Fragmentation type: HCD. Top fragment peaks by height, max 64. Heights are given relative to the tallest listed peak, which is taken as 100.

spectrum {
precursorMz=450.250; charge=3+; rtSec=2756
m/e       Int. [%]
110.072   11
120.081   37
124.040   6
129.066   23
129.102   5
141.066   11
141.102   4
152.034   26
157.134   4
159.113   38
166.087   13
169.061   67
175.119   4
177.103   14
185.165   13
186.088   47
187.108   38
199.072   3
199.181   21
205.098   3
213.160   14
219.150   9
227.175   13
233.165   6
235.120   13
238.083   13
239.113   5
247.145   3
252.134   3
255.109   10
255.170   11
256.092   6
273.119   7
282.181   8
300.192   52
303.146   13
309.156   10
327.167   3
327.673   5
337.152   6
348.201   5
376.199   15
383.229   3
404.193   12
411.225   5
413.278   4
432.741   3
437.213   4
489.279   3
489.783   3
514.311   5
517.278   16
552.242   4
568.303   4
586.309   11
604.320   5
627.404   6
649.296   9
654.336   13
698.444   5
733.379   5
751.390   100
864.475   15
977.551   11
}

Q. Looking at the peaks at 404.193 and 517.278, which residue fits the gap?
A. The match is leucine or isoleucine (L/I): gap 113.085, residue mass 113.084.

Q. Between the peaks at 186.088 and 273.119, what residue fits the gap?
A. The step is 87.031; serine (S) has residue mass 87.032 and matches it.

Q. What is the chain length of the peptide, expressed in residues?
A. Peptide length = 12 residues.

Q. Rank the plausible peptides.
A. GQSVILPHLTHF (0.99)

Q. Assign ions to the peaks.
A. 110.072: H immonium, 120.081: F immonium, 159.113: internal SV-CO, 166.087: y(1), 169.061: b(2)-NH3, 185.165: internal VI-CO, 186.088: b(2), 187.108: internal SV, 199.181: internal IL-CO, 213.160: internal VI, 227.175: internal IL, 235.120: internal PH, 239.113: internal TH, 255.109: b(3)-H2O, 256.092: b(3)-NH3, 273.119: b(3), 282.181: internal SVI-H2O, 300.192: internal SVI, 303.146: y(2), 327.673: y(5)(2+), 348.201: internal LPH, 376.199: y(6)(2+), 404.193: y(3), 413.278: internal SVIL, 432.741: y(7)(2+), 489.279: y(8)(2+), 489.783: y(8)(2+) iso1, 517.278: y(4), 586.309: internal PHLTH, 654.336: y(5), 733.379: y(6)-H2O, 751.390: y(6), 864.475: y(7), 977.551: y(8)

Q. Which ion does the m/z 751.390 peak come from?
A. The m/z 751.390 peak is y(6), meaning the last 6 residues (PHLTHF), charge 1+.

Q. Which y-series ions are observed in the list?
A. y1, y2, y3, y4, y5, y6, y7 and y8.

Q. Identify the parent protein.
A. RCC1 and BTB domain-containing protein 1 (RCBTB1, Q8NDN9), residues 315 to 326 (shared; other genes: 1).